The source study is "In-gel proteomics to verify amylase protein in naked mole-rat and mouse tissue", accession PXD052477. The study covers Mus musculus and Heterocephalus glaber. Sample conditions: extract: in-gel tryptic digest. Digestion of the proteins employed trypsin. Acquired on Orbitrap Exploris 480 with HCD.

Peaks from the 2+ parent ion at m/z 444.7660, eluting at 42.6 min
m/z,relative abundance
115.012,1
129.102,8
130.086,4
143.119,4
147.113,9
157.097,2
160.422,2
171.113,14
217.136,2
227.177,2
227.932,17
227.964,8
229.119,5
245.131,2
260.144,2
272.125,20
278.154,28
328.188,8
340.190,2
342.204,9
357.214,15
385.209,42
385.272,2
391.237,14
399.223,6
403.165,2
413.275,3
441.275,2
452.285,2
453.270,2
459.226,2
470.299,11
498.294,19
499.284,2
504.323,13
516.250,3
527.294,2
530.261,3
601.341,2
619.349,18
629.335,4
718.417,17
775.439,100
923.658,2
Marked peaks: 147.113 [y1], 278.154 [y2], 391.237 [y3], 504.323 [y4], 619.349 [y5], 718.417 [y6], 775.439 [y7], 171.113 [b2], 385.209 [b4], 498.294 [b5], 129.102 [y1-H2O], 130.086 [y1-NH3], 260.144 [y2-H2O], 601.341 [y5-H2O], 143.119 [a2], 357.214 [a4], 470.299 [a5], 157.097 [GV internal], 217.136 [IM-CO internal], 227.177 [LI internal], 229.119 [DL internal], 245.131 [IM internal], 272.125 [GVD internal], 328.188 [VDL internal], 342.204 [DLI internal]
Peptide matches:
#1 IGVDLIMK - 99%
Modifications: none
Mass error: +2.7 ppm
Backbone bonds with an ion: 7 of 7
Order not shown by the fragments: none